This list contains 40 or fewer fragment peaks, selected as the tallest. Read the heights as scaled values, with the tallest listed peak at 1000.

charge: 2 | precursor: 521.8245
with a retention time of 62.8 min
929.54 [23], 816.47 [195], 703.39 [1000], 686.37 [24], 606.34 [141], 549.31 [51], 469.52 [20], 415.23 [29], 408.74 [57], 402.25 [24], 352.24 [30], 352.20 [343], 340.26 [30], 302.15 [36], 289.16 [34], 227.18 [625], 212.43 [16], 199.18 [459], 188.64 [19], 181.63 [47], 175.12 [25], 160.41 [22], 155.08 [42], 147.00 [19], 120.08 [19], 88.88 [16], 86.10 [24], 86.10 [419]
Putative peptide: IIIPGFIGGR, probability 99%
Calculated monoisotopic mass: 1041.6335 Da
Share of listed intensity explained: 94%
Backbone bonds with an ion: 7 of 9
Residues the ladder does not order: none
Annotation: 175.12 [y1], 289.16 [y3], 402.25 [y4], 549.31 [y5], 606.34 [y6], 703.39 [y7], 352.20 [y7(2+)], 816.47 [y8], 408.74 [y8(2+)], 227.18 [b2], 340.26 [b3], 686.37 [y7-NH3], 199.18 [a2], 155.08 [internal-PG], 302.15 [internal-PGF], 415.23 [internal-IPGF], 86.10 [Imm-L/I], 120.08 [Imm-F]

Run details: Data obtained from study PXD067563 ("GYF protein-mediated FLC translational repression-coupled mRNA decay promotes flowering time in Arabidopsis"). Derived from Arabidopsis thaliana. Sample details: material: seedlings; time: 1 week old; genotype: wild type; treatment: GFP-Trap pull-down; extract: GFP-Trap immunoprecipitate, on-bead digest. Protein digestion was performed with trypsin. Acquired on Orbitrap Eclipse with HCD.